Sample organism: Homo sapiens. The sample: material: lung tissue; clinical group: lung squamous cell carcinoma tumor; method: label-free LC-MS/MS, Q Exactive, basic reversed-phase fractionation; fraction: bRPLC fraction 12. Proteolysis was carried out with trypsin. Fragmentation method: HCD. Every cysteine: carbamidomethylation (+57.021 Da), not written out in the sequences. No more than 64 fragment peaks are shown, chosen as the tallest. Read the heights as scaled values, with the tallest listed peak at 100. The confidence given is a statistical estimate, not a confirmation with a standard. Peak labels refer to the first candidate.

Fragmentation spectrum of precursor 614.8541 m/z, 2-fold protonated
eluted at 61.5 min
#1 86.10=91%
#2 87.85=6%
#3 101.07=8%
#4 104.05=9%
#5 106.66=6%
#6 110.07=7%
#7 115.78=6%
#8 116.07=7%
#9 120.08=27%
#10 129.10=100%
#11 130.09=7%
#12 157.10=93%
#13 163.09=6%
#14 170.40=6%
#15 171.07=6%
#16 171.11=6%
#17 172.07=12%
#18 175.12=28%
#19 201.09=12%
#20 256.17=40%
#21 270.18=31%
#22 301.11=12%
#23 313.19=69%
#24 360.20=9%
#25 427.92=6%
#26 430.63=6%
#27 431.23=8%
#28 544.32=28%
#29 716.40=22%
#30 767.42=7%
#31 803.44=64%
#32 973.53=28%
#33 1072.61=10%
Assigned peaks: imm L/I at 86.10, a1+ at 129.10, b1+ at 157.10, internal GL at 171.11, y1+ at 175.12, b2+ at 256.17, internal VGL at 270.18, b3+ at 313.19, y3+ at 360.20, y4+ at 431.23, y5+ at 544.32, y7+ at 716.40, y8+ at 803.44, y10+ at 973.53, y11+ at 1072.61
Top candidate: [Carbamyl]-IVGLSTALANAR
Confidence: secure
PTMs: carbamylation on the N-terminus; Molecular formula: C52H93N17O17; Precursor mass error: +0.1 ppm; From protein: Activating signal cointegrator 1 complex subunit 3 (ASCC3, Q8N3C0); Taxon: Homo sapiens; Observed mass: 1227.694 Da; Residues whose order the peaks leave open: T6-A7, N10-A11